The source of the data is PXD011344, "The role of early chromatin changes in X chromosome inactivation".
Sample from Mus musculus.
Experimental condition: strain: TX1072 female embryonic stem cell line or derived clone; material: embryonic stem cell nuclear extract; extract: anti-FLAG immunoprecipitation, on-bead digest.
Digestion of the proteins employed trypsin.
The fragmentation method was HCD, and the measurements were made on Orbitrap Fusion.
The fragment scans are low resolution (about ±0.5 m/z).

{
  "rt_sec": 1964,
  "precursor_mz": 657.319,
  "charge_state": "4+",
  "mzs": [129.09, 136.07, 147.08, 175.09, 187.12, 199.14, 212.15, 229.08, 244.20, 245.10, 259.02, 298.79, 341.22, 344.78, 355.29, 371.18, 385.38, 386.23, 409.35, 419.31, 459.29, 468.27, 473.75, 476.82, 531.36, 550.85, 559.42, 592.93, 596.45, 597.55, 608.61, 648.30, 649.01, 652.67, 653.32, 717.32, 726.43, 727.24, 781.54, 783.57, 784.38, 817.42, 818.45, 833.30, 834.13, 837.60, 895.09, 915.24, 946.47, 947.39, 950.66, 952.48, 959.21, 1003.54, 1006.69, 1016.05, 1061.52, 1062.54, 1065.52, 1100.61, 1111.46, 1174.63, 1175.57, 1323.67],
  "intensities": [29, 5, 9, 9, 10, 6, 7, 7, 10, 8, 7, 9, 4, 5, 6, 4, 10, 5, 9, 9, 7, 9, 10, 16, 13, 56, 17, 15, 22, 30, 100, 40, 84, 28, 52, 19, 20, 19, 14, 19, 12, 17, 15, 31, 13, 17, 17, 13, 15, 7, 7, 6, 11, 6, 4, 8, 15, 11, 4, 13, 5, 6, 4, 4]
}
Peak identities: 147.08 (y1), 559.42 (y5), 344.78 (y6++), 817.42 (y7), 409.35 (y7++), 946.47 (y8), 473.75 (y8++), 1061.52 (y9), 531.36 (y9++), 1174.63 (y10), 652.67 (y11++), 781.54 (y13++), 597.55 (y15+++), 1016.05 (y17++), 833.30 (y21+++), 459.29 (b4), 596.45 (b5), 298.79 (b5++), 355.29 (b6++), 419.31 (b7++), 952.48 (b8), 476.82 (b8++), 1065.52 (b9), 1323.67 (b11), 783.57 (b13++), 950.66 (y16-H2O++), 371.18 (b3-NH3), 129.09 (y1-H2O or y2-H2O++), 947.39 (y8 isotope), 1062.54 (y9 isotope), 1175.57 (y10 isotope)
Putative IDs:
1) KMQAHIQDLEEQ[+0.9840]LDEEEGARQK, probability 50%
2) KMQAHIQDLEEQLDEEEGARQK with an M+1 precursor, probability 40%
Either deamidation, or the instrument picked a heavier isotope.
From protein: Myosin-10 (Myh10, Q61879) | Residues: 947-968